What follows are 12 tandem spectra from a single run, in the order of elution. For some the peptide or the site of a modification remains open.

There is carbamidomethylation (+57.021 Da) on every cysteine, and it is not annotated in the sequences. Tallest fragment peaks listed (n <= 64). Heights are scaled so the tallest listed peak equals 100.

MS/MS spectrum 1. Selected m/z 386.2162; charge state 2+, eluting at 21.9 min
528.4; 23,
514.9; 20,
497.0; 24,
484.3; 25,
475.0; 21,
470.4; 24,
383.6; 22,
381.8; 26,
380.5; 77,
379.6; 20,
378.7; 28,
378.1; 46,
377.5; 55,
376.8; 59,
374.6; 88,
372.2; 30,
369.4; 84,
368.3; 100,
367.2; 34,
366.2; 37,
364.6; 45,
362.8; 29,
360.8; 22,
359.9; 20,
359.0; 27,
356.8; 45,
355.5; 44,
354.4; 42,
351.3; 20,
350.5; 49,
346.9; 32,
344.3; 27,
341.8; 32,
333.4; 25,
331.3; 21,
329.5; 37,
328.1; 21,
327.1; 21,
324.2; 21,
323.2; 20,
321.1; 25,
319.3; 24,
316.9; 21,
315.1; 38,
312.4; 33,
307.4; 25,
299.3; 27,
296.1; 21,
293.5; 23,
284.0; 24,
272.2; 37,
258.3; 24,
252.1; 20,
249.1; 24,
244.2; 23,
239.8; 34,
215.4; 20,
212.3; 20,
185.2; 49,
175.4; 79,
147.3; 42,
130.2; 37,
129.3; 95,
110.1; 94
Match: EDGLLPK
How sure: leaning, 65%
Next best: other (doubtful, 35%)
Ions assigned:
377.5	prec-H2O++
147.3	y(1)
284.0	b(3)-H2O
470.4	y(4)
244.2	y(2)
528.4	b(5)

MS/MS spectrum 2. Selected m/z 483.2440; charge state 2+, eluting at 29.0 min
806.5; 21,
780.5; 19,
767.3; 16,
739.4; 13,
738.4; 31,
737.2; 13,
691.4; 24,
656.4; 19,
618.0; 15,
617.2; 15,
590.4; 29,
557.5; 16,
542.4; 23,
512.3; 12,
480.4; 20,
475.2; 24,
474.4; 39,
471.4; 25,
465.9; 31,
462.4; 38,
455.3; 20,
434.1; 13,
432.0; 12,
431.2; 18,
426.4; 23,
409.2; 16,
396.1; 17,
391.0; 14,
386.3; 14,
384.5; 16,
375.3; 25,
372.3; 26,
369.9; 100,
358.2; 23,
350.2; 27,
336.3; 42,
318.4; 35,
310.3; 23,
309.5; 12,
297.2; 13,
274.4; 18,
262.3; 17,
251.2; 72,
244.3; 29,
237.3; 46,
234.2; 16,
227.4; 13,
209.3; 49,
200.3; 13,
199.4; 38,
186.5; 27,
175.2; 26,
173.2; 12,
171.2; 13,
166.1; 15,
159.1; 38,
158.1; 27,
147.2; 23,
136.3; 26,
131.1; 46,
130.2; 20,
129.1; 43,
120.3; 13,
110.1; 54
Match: NAYHAVYK
How sure: fairly confident, 90%
Chemical formula: C45H64N12O12; Precursor error: -3.3 ppm; Bonds covered: 7 of 7; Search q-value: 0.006; Source protein: Nck-associated protein 1 (Nckap1, P28660); Position in protein: 1114-1121; Order not shown by the fragments: none
Ions assigned:
110.1	imm(H)
129.1	y(1)-H2O
474.4	prec-H2O++
158.1	a(2)
136.3	imm(Y)
147.2	y(1)
426.4	y(7)++
310.3	y(2)
480.4	y(4)
780.5	y(6)
656.4	b(6)
409.2	y(3)
617.2	y(5)

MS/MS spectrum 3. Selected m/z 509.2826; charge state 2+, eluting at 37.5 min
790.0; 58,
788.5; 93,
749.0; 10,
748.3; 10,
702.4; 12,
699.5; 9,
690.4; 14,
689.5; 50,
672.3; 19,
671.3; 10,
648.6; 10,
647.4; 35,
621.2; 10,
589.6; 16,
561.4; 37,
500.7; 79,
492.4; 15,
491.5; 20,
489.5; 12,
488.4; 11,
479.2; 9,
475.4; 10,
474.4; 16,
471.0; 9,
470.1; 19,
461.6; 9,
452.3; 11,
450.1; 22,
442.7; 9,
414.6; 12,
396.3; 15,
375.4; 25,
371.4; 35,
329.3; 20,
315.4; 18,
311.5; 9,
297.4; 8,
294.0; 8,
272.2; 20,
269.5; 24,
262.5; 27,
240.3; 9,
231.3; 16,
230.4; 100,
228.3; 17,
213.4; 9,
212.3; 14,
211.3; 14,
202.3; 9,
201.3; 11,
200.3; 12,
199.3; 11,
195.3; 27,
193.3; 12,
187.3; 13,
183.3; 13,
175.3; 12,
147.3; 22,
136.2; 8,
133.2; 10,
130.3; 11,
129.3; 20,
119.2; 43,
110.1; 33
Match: TQVQSVIDK
How sure: confident, 99%
Chemical formula: C43H76N12O16; Precursor error: +0.4 ppm; Bonds covered: 6 of 8; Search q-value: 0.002; Source protein: Apolipoprotein A-I (Apoa1, Q00623); Position in protein: 248-256; Order not shown by the fragments: T1-Q2, I7-D8
Ions assigned:
230.4	b(2)
788.5	y(7)
500.7	prec-H2O++
689.5	y(6)
561.4	y(5)
375.4	y(3)
147.3	y(1)
129.3	y(1)-H2O
329.3	b(3)
474.4	y(4)
212.3	b(2)-H2O
690.4	y(6) isotope

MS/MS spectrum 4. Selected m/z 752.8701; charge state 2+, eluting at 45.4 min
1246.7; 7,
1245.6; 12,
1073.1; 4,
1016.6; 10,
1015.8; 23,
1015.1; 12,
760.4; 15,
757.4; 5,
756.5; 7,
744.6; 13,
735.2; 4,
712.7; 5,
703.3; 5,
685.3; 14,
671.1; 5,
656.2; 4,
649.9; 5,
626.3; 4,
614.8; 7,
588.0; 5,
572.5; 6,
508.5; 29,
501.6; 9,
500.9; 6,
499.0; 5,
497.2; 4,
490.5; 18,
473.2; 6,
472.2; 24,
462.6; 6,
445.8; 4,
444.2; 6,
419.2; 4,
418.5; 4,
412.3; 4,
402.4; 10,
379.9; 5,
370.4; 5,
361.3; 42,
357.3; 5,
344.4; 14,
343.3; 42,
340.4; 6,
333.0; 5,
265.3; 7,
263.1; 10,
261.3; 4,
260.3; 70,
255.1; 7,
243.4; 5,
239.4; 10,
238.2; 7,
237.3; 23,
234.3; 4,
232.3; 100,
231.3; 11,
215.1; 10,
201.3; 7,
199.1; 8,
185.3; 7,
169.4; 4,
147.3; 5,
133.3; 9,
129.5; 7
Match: TTGTERDGVAVGGER
How sure: fairly confident, 90%
Chemical formula: C59H101N21O25; Precursor error: -1.4 ppm; Bonds covered: 3 of 14; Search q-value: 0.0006; Source protein: XK-related protein 7 (Xkr7, Q5GH64); Position in protein: 479-493; Order not shown by the fragments: T1-G3, T4-E5, R6-V11, G12-R15
Ions assigned:
232.3	a(3)
260.3	b(3)
361.3	y(3) or b(4)
343.3	b(4)-H2O
508.5	y(10)++
472.2	b(5)-H2O
1015.8	y(10)
490.5	b(5)
1245.6	y(12)
185.3	b(2)-H2O
1246.7	y(12) isotope
473.2	b(5)-H2O isotope
418.5	y(4)

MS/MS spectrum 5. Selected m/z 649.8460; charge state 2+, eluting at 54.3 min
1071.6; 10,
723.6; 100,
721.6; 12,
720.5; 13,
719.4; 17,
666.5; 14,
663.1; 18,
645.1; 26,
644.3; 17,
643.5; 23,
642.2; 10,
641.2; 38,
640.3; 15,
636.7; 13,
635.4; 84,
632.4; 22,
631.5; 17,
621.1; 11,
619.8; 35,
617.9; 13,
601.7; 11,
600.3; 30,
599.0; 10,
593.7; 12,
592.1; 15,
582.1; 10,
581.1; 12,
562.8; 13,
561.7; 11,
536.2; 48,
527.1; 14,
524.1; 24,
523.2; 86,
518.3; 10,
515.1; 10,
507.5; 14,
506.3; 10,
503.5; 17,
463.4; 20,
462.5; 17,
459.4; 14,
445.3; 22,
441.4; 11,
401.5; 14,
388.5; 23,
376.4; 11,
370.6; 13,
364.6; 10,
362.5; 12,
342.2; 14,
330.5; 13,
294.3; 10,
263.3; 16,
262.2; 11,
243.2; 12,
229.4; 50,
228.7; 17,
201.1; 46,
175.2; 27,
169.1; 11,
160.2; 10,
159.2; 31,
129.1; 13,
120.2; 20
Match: VEFSISLPNHR
How sure: confident, 99%
Chemical formula: C58H91N17O17; Precursor error: -0.3 ppm; Bonds covered: 7 of 10; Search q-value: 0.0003; Source protein: Interphotoreceptor matrix proteoglycan 1 (Impg1, Q8R1W8); Position in protein: 239-249; Order not shown by the fragments: S6-L7, P8-H10
Ions assigned:
723.6	y(6)
523.2	y(4)
229.4	b(2)
536.2	y(9)++
201.1	a(2)
641.2	prec-H2O++
600.3	y(10)++
175.2	y(1)
524.1	y(4) isotope
445.3	b(4)-H2O
120.2	imm(F)
463.4	b(4)
462.5	y(8)++
362.5	y(6)++
376.4	b(3)
294.3	y(2)-H2O
506.3	y(4)-NH3

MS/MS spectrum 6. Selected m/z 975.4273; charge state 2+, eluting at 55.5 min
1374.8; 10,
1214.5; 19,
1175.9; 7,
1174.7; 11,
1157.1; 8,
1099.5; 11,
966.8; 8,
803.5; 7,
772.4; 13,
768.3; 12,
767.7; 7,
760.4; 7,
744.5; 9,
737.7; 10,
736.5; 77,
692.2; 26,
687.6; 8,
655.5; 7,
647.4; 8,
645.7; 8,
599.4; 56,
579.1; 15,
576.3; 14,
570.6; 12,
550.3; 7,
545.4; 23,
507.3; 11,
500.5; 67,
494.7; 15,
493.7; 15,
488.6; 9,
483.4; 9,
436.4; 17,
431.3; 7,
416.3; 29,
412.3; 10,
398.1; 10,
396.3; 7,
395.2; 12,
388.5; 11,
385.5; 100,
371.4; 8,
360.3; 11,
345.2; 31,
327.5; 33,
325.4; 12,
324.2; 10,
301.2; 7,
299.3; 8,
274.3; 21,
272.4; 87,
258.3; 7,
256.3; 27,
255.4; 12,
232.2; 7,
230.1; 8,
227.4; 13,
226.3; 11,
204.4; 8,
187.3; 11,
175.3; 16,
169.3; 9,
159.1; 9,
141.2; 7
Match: ADSAACCDYSLHVDIPR
How sure: confident, 99%
Chemical formula: C80H124N24O29S2; Precursor error: -0.4 ppm; Bonds covered: 12 of 16; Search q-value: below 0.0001; Source protein: Dihydropyrimidinase-related protein 4 (Dpysl4, O35098); Position in protein: 127-143; Order not shown by the fragments: A1-D2, C7-D8, Y9-L11
Ions assigned:
385.5	y(3)
272.4	y(2)
736.5	y(6) or b(7)
500.5	y(4)
599.4	y(5)
327.5	b(4)-H2O
345.2	b(4)
416.3	b(5)
256.3	b(3)-H2O
274.3	b(3)
1214.5	b(11)
175.3	y(1)
576.3	b(6)
768.3	y(12)++
255.4	y(2)-NH3
187.3	b(2)
1099.5	y(9)
1374.8	y(11)
159.1	a(2)
169.3	b(2)-H2O
483.4	y(4)-NH3
966.8	prec-H2O++
803.5	y(13)++
550.3	y(9)++

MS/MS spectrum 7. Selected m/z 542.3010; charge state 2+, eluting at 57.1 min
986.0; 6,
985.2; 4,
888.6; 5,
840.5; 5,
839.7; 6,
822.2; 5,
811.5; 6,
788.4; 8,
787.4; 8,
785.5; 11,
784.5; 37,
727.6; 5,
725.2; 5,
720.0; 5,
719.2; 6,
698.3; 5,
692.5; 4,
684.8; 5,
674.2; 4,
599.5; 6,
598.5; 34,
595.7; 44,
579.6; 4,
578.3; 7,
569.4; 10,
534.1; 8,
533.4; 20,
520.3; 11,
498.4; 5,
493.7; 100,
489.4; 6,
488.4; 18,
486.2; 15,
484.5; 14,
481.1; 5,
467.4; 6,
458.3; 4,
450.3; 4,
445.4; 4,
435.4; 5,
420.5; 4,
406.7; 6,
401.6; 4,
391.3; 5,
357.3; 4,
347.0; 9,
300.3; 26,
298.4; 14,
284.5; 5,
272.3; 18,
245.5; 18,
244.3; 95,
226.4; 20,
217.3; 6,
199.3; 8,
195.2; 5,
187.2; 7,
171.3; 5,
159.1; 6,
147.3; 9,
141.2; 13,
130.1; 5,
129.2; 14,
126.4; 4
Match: ENLELQPLK
How sure: fairly confident, 90%
Chemical formula: C48H82N12O16; Precursor error: -9.0 ppm; Bonds covered: 3 of 8; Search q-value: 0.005; Source protein: Cancer-associated gene 1 protein homolog (Cage1, Q5IR70); Position in protein: 609-617; Order not shown by the fragments: E1-N2, L3-E4, L5-L8
Ions assigned:
244.3	b(2)
598.5	y(5)
533.4	prec-H2O++
226.4	b(2)-H2O
486.2	b(4)
129.2	y(1)-H2O
147.3	y(1)
458.3	a(4)

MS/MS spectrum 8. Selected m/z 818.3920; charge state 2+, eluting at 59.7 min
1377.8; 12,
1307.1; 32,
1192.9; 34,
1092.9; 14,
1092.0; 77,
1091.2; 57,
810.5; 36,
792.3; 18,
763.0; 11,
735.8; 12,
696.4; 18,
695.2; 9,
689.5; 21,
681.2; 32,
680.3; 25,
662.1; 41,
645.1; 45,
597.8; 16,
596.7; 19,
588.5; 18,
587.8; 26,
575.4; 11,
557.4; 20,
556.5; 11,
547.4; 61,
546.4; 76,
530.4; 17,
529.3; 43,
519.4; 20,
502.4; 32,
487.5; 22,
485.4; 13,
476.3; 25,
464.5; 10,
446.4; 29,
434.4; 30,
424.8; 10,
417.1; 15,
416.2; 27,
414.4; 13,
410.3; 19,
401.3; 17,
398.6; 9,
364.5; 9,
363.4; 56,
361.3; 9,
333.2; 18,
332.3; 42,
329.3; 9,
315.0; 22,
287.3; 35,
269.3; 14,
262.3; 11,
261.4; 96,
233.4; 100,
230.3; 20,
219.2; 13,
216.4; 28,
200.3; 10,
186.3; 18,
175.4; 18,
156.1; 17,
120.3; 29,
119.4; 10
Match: no reliable match

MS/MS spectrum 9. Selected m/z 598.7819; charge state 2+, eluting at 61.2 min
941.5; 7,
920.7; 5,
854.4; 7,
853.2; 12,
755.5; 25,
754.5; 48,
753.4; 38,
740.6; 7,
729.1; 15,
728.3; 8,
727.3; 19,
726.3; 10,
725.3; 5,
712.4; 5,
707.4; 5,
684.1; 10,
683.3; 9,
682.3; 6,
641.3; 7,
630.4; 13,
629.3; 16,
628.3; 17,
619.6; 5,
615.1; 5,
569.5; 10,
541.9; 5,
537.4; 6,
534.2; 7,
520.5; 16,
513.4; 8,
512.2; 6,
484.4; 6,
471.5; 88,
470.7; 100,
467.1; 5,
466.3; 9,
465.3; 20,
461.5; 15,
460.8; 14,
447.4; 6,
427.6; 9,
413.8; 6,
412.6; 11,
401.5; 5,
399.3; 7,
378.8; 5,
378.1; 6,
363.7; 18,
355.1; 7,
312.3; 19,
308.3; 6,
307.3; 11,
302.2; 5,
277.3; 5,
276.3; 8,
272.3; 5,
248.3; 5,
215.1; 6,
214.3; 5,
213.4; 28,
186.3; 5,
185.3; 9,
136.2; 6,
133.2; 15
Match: no reliable match

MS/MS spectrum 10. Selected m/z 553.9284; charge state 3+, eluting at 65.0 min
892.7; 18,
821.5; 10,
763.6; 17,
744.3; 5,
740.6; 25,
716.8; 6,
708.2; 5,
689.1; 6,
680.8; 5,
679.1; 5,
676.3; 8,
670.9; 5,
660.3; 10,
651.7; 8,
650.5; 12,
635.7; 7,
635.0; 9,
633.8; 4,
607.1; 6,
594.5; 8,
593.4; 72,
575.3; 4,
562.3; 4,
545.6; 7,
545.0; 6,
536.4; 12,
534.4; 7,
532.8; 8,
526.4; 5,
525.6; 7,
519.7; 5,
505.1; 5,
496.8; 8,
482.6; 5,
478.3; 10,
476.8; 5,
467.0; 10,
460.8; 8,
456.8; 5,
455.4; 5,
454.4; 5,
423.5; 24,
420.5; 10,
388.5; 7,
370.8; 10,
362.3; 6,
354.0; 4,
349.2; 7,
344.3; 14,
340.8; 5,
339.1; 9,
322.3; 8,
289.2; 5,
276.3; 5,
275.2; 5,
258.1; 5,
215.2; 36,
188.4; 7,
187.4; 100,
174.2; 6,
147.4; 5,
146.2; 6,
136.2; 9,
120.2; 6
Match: YGQEDIDVM(+15.99)GLTFR
How sure: confident, 99%
Chemical formula: C72H110N18O25S; Precursor error: +1.4 ppm; Bonds covered: 6 of 13; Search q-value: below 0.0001; Source protein: S-arrestin (Sag, P20443); Position in protein: 68-81; Order not shown by the fragments: Y1-Q3, E4-D7, M9-G10, F13-R14
Ions assigned:
593.4	y(5) or b(5)
740.6	y(6)
423.5	y(3)
536.4	y(4)
370.8	y(6)++
420.5	y(7)++
821.5	b(7)
136.2	imm(Y)
460.8	b(8)++
322.3	y(2)
349.2	b(3)
120.2	imm(F)

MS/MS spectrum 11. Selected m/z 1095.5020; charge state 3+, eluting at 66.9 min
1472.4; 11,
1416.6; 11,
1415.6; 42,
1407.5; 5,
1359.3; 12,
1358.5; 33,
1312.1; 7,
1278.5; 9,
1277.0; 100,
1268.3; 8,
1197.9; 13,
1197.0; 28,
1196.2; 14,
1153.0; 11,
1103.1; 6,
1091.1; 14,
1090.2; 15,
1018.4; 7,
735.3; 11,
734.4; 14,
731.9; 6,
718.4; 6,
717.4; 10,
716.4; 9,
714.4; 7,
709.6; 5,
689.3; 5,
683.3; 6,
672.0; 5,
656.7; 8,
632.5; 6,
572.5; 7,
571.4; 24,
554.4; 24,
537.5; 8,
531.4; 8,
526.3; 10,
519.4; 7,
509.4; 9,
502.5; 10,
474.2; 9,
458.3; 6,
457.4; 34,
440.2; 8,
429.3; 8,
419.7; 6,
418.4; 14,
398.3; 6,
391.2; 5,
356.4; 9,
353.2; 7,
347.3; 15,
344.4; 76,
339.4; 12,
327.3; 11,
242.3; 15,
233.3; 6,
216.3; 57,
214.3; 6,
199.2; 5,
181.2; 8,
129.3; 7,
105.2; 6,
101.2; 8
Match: SQQLNYCSTCAEIMATDGLHENETLASLK
How sure: fairly confident, 90%
Chemical formula: C135H218N38O51S3; Precursor error: +1.4 ppm; Bonds covered: 12 of 28; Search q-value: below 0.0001; Source protein: Guanine nucleotide-binding protein subunit beta-5 (Gnb5, P62881); Position in protein: 30-58; Order not shown by the fragments: S1-Q2, T9-D17, G18-E23, S27-K29
Ions assigned:
344.4	b(3)
216.3	b(2)
457.4	b(4)
1197.0	b(21)-H2O++ or b(21)-NH3++
554.4	b(5)-NH3
571.4	b(5)
347.3	y(3)
242.3	y(2)-H2O
1196.2	y(22)++
734.4	b(6)
418.4	y(4)
327.3	b(3)-NH3
1153.0	y(21)++
717.4	b(6)-NH3
716.4	b(6)-H2O
656.7	y(12)++
531.4	y(5)
572.5	b(5) isotope
129.3	y(1)-H2O
1312.1	y(12)
458.3	b(4) isotope
718.4	b(6)-NH3 isotope
632.5	y(6)
199.2	b(2)-NH3

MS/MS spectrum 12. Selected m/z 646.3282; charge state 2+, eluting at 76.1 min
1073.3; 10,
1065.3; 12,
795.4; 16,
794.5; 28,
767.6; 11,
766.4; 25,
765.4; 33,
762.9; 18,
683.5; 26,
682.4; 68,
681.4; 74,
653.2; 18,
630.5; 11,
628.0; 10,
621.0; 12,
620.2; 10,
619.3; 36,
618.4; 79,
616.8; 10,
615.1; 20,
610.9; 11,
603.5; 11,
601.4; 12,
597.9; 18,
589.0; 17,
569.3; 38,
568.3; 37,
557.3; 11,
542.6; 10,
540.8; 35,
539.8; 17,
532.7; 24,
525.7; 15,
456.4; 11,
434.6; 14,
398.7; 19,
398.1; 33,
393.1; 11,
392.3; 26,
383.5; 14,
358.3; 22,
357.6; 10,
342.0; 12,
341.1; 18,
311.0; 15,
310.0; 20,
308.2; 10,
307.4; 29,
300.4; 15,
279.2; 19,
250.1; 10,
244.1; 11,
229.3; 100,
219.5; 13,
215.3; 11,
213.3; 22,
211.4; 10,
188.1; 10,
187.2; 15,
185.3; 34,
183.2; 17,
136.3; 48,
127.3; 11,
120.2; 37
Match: none found

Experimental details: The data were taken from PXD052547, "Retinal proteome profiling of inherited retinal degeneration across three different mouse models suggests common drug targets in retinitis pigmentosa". The sample was sourced from Mus musculus. Sample conditions: material: retina; genotype: RhoP23H/WT heterozygous; health: retinitis pigmentosa model (autosomal dominant). Proteins were cut into peptides with trypsin. Acquisition: HCD on Orbitrap Fusion Lumos. Low-resolution MS/MS; allow 0.5 m/z on fragment masses.